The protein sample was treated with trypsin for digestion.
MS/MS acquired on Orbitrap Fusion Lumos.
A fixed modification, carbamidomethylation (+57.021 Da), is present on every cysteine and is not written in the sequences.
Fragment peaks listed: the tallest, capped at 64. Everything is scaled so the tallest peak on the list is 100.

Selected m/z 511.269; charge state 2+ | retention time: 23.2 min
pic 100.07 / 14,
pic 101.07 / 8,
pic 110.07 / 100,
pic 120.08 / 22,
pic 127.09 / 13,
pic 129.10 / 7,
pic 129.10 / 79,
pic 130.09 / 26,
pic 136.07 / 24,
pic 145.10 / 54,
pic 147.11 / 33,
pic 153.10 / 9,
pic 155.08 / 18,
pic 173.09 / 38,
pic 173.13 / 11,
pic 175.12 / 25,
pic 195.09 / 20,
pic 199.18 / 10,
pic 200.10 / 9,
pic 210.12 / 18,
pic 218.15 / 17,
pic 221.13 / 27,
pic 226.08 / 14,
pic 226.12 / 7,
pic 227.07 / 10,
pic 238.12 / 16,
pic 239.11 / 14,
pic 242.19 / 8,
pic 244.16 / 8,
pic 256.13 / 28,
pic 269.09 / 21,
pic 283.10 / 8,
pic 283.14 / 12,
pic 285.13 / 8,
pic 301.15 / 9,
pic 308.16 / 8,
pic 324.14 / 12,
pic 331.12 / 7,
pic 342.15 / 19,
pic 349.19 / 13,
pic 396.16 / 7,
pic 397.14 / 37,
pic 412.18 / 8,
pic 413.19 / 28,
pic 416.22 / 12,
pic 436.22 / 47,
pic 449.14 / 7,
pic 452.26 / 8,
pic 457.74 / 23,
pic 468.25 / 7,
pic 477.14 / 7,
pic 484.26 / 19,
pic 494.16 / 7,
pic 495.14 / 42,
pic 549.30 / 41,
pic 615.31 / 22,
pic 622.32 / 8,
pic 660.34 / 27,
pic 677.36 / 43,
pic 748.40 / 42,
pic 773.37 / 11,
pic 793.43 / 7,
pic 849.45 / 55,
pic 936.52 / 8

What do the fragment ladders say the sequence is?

With a charge of 2+, the precursor at m/z 511.269 amounts to 1020.523 Da as a neutral molecule.

y ladder (C-terminus first), start = water + proton (19.018):
y1 147.11: +128.09 = K
y2 218.15: +71.04 = A
y3 349.19: +131.04 = M
y4 436.22: +87.03 = S
y5 549.30: +113.08 = L/I
y6 677.36: +128.06 = Q
y7 748.40: +71.04 = A
y8 849.45: +101.05 = T
Gap from the last y ion to MH+: 172.08 = a mass that would fit A + T

Putting the steps together: [172.08]TAQLSMAK. This is not a full sequence. L = Leu or Ile.

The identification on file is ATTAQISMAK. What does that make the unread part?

AT weighs 172.085, for the gap of 172.08.
Peptide mass: 1020.527 Da (calculated).

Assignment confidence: 99%
Marked peaks: y1 = 147.11 | y2 = 218.15 | y3 = 349.19 | y4 = 436.22 | y5 = 549.30 | y6 = 677.36 | y7 = 748.40 | y8 = 849.45 | b2 = 173.09 | y1-H2O = 129.10 | y1-NH3 = 130.09 | y6-NH3 = 660.34 | y8-H2O++ = 416.22 | b2-H2O = 155.08 | b3-H2O = 256.13 | a2 = 145.10 | int(TAQ-H2O) = 283.14 | int(TAQ) = 301.15 | imm. Q = 101.07